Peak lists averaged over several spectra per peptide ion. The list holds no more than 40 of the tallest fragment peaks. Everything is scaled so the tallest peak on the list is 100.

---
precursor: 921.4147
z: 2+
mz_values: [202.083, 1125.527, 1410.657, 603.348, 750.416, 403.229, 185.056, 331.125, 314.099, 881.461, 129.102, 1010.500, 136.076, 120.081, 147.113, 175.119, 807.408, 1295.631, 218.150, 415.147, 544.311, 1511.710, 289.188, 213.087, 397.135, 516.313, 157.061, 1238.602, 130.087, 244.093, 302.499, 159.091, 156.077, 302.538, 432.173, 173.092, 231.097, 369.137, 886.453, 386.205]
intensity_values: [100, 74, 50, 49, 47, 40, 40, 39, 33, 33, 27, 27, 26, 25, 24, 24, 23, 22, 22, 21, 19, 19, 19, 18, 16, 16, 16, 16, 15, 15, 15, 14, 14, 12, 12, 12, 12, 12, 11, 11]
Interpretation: SNETN(+0.98)GIDEMFSLNAAK (near certain, 99%)
Calculated mass: 1840.8149 Da
Intensity explained: 79%
Residues the ladder does not order: S1-N2
Peak assignments: 147.113 y1+ +K | 218.150 y2+ +A | 289.188 y3+ +A | 403.229 y4+ +N | 516.313 y5+ +L | 603.348 y6+ +S | 750.416 y7+ +F | 881.461 y8+ +M | 1010.500 y9+ +E | 1125.527 y10+ +D | 1238.602 y11+ +I | 1295.631 y12+ +G | 1410.657 y13+ +N(+0.98) | 1511.710 y14+ +T | 202.083 b2+ +SN | 331.125 b3+ +E | 432.173 b4+ +T | 129.102 y1-H2O+ | 130.087 y1-NH3+ | 386.205 y4-NH3+ | 185.056 b2-NH3+ | 314.099 b3-NH3+ | 415.147 b4-NH3+ | 213.087 internal ET-H2O | 231.097 internal ET | 244.093 internal NE | 120.081 imm. F

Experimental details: Sample origin: Escherichia coli. Frag. method: HCD.